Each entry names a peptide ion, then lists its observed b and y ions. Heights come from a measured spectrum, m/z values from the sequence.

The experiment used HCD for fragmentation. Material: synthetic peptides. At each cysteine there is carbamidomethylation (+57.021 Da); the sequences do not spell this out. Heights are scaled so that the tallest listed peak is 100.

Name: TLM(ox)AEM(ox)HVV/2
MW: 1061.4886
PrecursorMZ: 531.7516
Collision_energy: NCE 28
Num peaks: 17
118.086 3 y(1)
215.139 44 b(2)
217.155 5 y(2)
354.214 10 y(3)
362.174 10 b(3)
423.678 8 b(7)(2+)
424.686 42 y(7)(2+)
433.212 3 b(4)
481.228 18 y(8)(2+)
501.249 11 y(4)
562.254 1 b(5)
630.292 13 y(5)
701.329 48 y(6)
709.290 1 b(6)
846.348 5 b(7)
848.364 100 y(7)
961.448 3 y(8)

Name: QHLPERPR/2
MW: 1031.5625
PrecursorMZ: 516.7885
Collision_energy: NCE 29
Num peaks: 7
266.125 48 b(2)
379.209 43 b(3)
384.230 19 y(6)(2+)
428.273 18 y(3)
452.759 34 y(7)(2+)
654.368 100 y(5)
767.452 22 y(6)

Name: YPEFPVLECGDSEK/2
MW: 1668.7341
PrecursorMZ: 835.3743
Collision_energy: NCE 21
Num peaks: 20
147.113 5 y(1)
261.123 10 b(2)
363.187 8 y(3)
390.166 21 b(3)
537.234 49 b(4)
567.261 14 y(10)(2+)
634.287 2 b(5)
640.795 10 y(11)(2+)
695.266 7 y(6)
733.356 8 b(6)
753.843 53 y(13)(2+)
824.309 12 y(7)
846.440 6 b(7)
937.393 10 y(8)
975.482 5 b(8)
1036.462 4 y(9)
1133.514 100 y(10)
1280.583 21 y(11)
1307.561 7 b(11)
1409.625 14 y(12)

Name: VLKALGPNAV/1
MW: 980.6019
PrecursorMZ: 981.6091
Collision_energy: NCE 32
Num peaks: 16
118.086 3 y(1)
213.160 14 b(2)
303.166 5 y(3)
341.255 18 b(3)
400.219 56 y(4)
412.292 100 b(4)
457.241 52 y(5)
525.376 48 b(5)
570.325 29 y(6)
582.397 37 b(6)
641.362 12 y(7)
679.450 2 b(7)
769.457 24 y(8)
793.493 7 b(8)
864.530 14 b(9)
882.541 7 y(9)

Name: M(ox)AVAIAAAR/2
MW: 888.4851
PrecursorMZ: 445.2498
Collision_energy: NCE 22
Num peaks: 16
175.119 1 y(1)
219.080 43 b(2)
246.156 3 y(2)
251.161 1 y(5)(2+)
286.679 1 y(6)(2+)
317.193 6 y(3)
318.148 53 b(3)
336.214 2 y(7)(2+)
388.230 27 y(4)
389.185 12 b(4)
501.314 26 y(5)
572.352 100 y(6)
644.344 1 b(7)
671.420 50 y(7)
715.381 1 b(8)
742.457 9 y(8)

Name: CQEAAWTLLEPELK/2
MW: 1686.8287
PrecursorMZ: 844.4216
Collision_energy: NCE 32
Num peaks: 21
147.113 4 y(1)
260.197 20 y(2)
289.096 45 b(2)
389.239 3 y(3)
418.139 35 b(3)
486.292 100 y(4)
489.176 17 b(4)
560.213 8 b(5)
615.335 15 y(5)
728.419 14 y(6)
746.293 2 b(6)
841.503 14 y(7)
847.340 2 b(7)
942.551 26 y(8)
960.424 1 b(8)
1073.508 1 b(9)
1128.630 24 y(9)
1199.667 19 y(10)
1202.551 1 b(10)
1270.704 13 y(11)
1399.747 12 y(12)

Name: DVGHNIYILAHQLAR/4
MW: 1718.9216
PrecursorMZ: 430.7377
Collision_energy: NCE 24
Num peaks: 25
175.119 5 y(1)
215.103 9 b(2)
246.156 3 y(2)
307.859 2 y(8)(3+)
312.682 25 y(5)(2+)
318.659 3 b(6)(2+)
348.201 20 y(6)(2+)
359.240 5 y(3)
404.743 34 y(7)(2+)
409.183 2 b(4)
461.285 42 y(8)(2+)
483.609 6 y(12)(3+)
487.299 14 y(4)
502.616 100 y(13)(3+)
523.226 9 b(5)
535.639 4 y(14)(3+)
542.817 22 y(9)(2+)
599.359 5 y(10)(2+)
624.358 18 y(5)
636.310 19 b(6)
656.380 23 y(11)(2+)
695.395 18 y(6)
799.373 6 b(7)
808.479 9 y(7)
912.457 2 b(8)

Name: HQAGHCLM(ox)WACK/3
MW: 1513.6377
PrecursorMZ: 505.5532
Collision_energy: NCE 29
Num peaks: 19
147.113 49 y(1)
266.125 82 b(2)
307.143 69 y(2)
346.140 100 b(6)(2+)
378.181 22 y(3)
394.183 18 b(4)
402.682 43 b(7)(2+)
476.200 90 b(8)(2+)
492.709 18 y(7)(2+)
531.242 49 b(5)
564.260 49 y(4)
569.240 31 b(9)(2+)
589.749 23 y(9)(2+)
604.758 55 b(10)(2+)
625.267 50 y(10)(2+)
689.297 26 y(11)(2+)
711.295 46 y(5)
824.379 44 y(6)
984.410 22 y(7)

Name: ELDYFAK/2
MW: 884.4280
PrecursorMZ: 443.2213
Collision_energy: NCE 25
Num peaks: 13
147.113 23 y(1)
218.150 52 y(2)
243.134 4 b(2)
264.644 1 y(4)(2+)
322.158 6 y(5)(2+)
358.161 1 b(3)
365.218 82 y(3)
378.700 4 y(6)(2+)
521.224 1 b(4)
528.282 43 y(4)
643.309 100 y(5)
668.293 1 b(5)
756.393 4 y(6)

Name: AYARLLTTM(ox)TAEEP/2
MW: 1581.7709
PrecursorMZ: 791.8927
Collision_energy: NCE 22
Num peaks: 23
116.071 44 y(1)
235.108 3 b(2)
245.113 16 y(2)
374.156 6 y(3)
445.193 2 y(4)
462.246 4 b(4)
519.276 3 b(9)(2+)
546.241 3 y(5)
569.800 13 b(10)(2+)
575.330 5 b(5)
605.318 19 b(11)(2+)
669.840 62 b(12)(2+)
688.414 48 b(6)
734.361 100 b(13)(2+)
789.462 24 b(7)
794.324 5 y(7)
890.509 11 b(8)
895.371 5 y(8)
1037.545 18 b(9)
1138.593 12 b(10)
1209.630 23 b(11)
1338.672 42 b(12)
1467.715 32 b(13)

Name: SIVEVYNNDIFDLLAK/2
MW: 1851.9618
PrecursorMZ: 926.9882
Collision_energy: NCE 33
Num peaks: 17
147.113 14 y(1)
201.123 100 b(2)
218.150 20 y(2)
300.192 52 b(3)
331.234 19 y(3)
429.234 65 b(4)
444.318 14 y(4)
528.303 15 b(5)
559.345 20 y(5)
706.413 28 y(6)
819.497 14 y(7)
934.524 13 y(8)
1048.567 23 y(9)
1162.610 43 y(10)
1325.674 73 y(11)
1424.742 28 y(12)
1553.785 20 y(13)

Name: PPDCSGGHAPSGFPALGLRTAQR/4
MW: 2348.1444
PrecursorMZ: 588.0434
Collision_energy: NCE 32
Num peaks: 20
175.119 2 y(1)
310.140 2 b(3)
404.656 50 b(8)(2+)
440.174 18 b(9)(2+)
490.944 24 y(14)(3+)
514.623 2 y(15)(3+)
541.825 13 y(10)(2+)
560.309 7 y(16)(3+)
615.359 3 y(11)(2+)
643.870 12 y(12)(2+)
671.245 10 b(7)
680.678 2 y(20)(3+)
687.386 32 y(13)(2+)
719.020 4 y(21)(3+)
735.912 100 y(14)(2+)
751.371 13 y(22)(3+)
771.431 12 y(15)(2+)
808.304 6 b(8)
879.341 11 b(9)
940.498 2 y(19)(2+)

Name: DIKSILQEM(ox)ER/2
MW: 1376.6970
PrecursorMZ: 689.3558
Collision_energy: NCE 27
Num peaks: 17
175.119 11 y(1)
229.118 5 b(2)
304.162 2 y(2)
357.213 11 b(3)
444.245 17 b(4)
451.197 3 y(3)
557.329 10 b(5)
575.300 100 y(9)(2+)
580.240 13 y(4)
631.842 66 y(10)(2+)
670.413 10 b(6)
708.298 28 y(5)
798.472 2 b(7)
821.382 53 y(6)
934.466 25 y(7)
1021.498 78 y(8)
1149.593 11 y(9)

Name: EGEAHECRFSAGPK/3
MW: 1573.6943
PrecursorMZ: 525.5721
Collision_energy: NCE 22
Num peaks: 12
147.113 6 y(1)
187.071 11 b(2)
316.114 15 b(3)
461.732 100 y(8)(2+)
594.783 90 y(10)(2+)
606.325 5 y(6)
630.301 97 y(11)(2+)
653.253 25 b(6)
666.275 34 b(12)(2+)
694.822 40 y(12)(2+)
714.802 15 b(13)(2+)
723.333 54 y(13)(2+)